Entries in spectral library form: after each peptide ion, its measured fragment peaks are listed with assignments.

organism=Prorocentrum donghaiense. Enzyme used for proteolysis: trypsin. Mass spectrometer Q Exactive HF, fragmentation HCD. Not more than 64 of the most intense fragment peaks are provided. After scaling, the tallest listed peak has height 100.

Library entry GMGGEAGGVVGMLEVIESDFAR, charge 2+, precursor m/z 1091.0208
113.07 6%
161.07 6% [a2]
175.12 22% [y1]
187.07 8% [int(GE)]
189.07 8% [b2]
201.09 12% [int(EA)]
244.09 23% [int(GGE)]
246.09 7% [b3]
246.16 9% [y2]
257.16 10%
258.11 9% [int(GEA)]
282.11 9%
285.16 13% [int(AGGV)]
297.12 7%
315.13 18% [int(GGEA)]
338.14 11%
353.14 15%
354.14 9%
356.16 16%
372.15 14%
393.22 53% [y3]
409.18 6%
410.17 10%
411.16 6%
414.14 14% [b5-H2O]
427.19 18%
429.17 8%
432.15 10% [b5]
467.18 11%
484.21 7%
485.18 13% [b6-H2O]
486.20 13%
500.24 7%
503.19 11% [b6]
508.25 9% [y4]
510.23 9%
528.24 9%
541.23 6%
542.20 9% [b7-H2O]
557.23 8%
560.21 7% [b7]
566.26 11%
585.26 8%
595.28 37% [y5]
599.22 14% [b8-H2O]
617.23 11% [b8]
671.28 8%
688.31 13% [a9]
698.29 37% [b9-H2O]
716.30 17% [b9]
724.32 37% [y6]
797.36 13% [b10-H2O]
815.37 11% [b10]
837.41 39% [y7]
936.48 31% [y8]
1065.52 31% [y9]
1178.60 34% [y10]
1309.64 17% [y11]
1366.66 100% [y12]
1465.73 70% [y13]
1564.80 9% [y14]
1621.82 13% [y15]
1678.84 27% [y16]
1749.88 10% [y17]
Match probability: 99%